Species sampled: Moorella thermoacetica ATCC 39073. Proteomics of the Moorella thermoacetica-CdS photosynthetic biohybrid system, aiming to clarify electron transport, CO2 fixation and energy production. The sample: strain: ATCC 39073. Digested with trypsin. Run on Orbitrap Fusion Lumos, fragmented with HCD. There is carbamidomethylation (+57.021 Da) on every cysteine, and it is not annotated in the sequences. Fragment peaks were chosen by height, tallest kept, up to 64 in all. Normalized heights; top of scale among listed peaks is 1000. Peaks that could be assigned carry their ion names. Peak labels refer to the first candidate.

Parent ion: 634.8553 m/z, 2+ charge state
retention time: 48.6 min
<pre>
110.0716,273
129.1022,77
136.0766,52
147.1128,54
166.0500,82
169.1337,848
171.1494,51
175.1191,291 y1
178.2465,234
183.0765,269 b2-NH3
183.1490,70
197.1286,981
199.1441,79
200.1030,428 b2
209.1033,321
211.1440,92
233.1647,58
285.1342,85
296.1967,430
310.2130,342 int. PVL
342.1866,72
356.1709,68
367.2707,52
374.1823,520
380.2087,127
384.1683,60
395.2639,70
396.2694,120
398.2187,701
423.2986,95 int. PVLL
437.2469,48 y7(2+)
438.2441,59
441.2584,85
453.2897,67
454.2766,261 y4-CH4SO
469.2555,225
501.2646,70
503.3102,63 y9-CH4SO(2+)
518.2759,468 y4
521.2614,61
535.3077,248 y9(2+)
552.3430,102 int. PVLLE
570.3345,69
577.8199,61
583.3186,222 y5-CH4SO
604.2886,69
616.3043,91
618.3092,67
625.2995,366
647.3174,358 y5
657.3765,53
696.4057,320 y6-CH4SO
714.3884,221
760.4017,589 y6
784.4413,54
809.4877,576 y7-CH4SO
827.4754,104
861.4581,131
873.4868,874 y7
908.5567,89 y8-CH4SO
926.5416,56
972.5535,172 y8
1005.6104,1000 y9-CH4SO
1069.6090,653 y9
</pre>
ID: AQPVLLEPVM(+15.99)R [99%]
Modifications: oxidation on M10 | Molecular formula: C56H97N15O16S | Calculated monoisotopic mass: 1267.6958 Da | Precursor error: +0.2 ppm | Matched intensity: 50% | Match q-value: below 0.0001 | Neutral mass: 1267.696 Da